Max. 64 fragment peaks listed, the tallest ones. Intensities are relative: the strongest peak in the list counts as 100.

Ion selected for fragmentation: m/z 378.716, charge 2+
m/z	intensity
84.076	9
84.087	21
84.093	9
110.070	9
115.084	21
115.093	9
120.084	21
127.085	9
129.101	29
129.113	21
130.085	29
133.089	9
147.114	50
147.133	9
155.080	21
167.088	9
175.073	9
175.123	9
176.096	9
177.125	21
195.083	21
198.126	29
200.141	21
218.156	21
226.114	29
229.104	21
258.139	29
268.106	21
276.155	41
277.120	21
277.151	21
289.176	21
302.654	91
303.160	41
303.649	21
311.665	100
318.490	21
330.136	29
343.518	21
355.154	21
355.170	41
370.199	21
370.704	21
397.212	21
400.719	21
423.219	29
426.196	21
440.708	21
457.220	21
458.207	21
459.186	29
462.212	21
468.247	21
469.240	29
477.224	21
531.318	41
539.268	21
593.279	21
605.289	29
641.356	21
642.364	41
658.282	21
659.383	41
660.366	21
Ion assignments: 129.101 = y1-H2O; 130.085 = y1-NH3; 147.114 = y1; 198.126 = a2; 200.141 = y2-H2O; 218.156 = y2; 226.114 = b2; 289.176 = y3; 355.154 = b3; 370.199 = precursor-NH3++; 468.247 = b4; 531.318 = y5; 539.268 = b5; 593.279 = b6-NH3; 641.356 = y6-H2O; 642.364 = y6-NH3; 659.383 = y6
Interpretation: PQELAAK, secure
Monoisotopic mass: 755.4178 Da
Bonds covered: 6 of 6
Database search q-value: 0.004
Observed mass: 755.417 Da
Order not fixed by the main ion series: none

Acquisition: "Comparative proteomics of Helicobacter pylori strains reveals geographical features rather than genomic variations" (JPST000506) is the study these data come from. Proteins were subjected to digestion with trypsin.